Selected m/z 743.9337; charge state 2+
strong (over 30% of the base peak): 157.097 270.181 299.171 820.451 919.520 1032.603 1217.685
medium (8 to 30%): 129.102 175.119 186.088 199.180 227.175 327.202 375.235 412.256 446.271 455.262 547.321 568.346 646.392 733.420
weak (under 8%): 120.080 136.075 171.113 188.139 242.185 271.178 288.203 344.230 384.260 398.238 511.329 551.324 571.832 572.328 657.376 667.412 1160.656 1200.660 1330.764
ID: [+43.0058]-LIGQIVSSVTASLR
Probability correct: 0.85
Other contenders: something unlisted 0.15
Mods: carbamylation on the N-terminus; Calculated monoisotopic mass: 1485.8515 Da; Precursor mass error: +0.9 ppm; Explained intensity: 94%; Bond coverage: 13 of 13; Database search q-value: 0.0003; Precursor neutral mass: 1485.853 Da; Order taken from the database: none
Assigned peaks:
175.119  y1
288.203  y2
375.235  y3
446.271  y4
547.321  y5
646.392  y6
733.420  y7
820.451  y8
919.520  y9
1032.603  y10
1160.656  y11
1217.685  y12
1330.764  y13
157.097  b1
270.181  b2
327.202  b3
455.262  b4
568.346  b5
667.412  b6
271.178  y2-17
571.832  y11-18^2+
1200.660  y12-17
657.376  y13-17^2+
551.324  b5-17
129.102  a1
242.185  a2
171.113  int IG
186.088  int GQ
299.171  int IGQ
398.238  int GQIV
412.256  int IGQI
572.328  y11-18^2+ 13C

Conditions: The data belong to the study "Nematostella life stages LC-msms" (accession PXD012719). Sample: Nematostella vectensis. The protein sample was treated with trypsin for digestion. For these measurements the instrument was Q Exactive and fragmentation was done by HCD.